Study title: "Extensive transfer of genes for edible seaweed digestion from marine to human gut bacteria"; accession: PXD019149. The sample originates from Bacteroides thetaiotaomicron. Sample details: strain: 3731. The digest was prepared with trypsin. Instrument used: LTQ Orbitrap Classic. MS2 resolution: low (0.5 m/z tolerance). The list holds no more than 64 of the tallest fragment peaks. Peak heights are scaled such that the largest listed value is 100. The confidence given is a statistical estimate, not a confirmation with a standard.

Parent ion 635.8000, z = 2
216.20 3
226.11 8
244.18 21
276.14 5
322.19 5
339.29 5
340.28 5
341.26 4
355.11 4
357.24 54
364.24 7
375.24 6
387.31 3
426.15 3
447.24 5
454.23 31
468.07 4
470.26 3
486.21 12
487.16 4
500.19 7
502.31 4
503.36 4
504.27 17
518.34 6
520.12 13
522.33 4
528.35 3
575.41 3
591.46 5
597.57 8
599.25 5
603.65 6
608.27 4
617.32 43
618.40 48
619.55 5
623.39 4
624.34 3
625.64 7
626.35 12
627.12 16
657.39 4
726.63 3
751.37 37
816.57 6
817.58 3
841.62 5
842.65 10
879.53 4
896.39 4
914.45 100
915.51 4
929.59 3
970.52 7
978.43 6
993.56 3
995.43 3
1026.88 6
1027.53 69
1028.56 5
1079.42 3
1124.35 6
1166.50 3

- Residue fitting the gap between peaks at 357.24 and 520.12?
  Peak-to-peak difference 162.88; matches tyrosine (Y), residue mass 163.06.

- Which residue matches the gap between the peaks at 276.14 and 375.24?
  Taking the difference yields 99.10, in agreement with valine (V), residue mass 99.07.

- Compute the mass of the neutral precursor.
  1269.585 Da, obtained as 2 × (m/z − 1.00728).

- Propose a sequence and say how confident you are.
  NELYDNFVEK
Match probability: 0.99

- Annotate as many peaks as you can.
  216.20 a2, 226.11 b2-H2O, 244.18 b2, 276.14 y2, 339.29 b3-H2O, 340.28 b3-NH3, 357.24 b3, 375.24 y3, 502.31 b4-H2O, 503.36 b4-NH3, 504.27 y4-H2O, 520.12 b4, 522.33 y4, 617.32 b5-H2O, 627.12 p-H2O++, 751.37 y6, 914.45 y7, 915.51 y7 13C, 978.43 b8-NH3, 995.43 b8, 1027.53 y8, 1028.56 y8 13C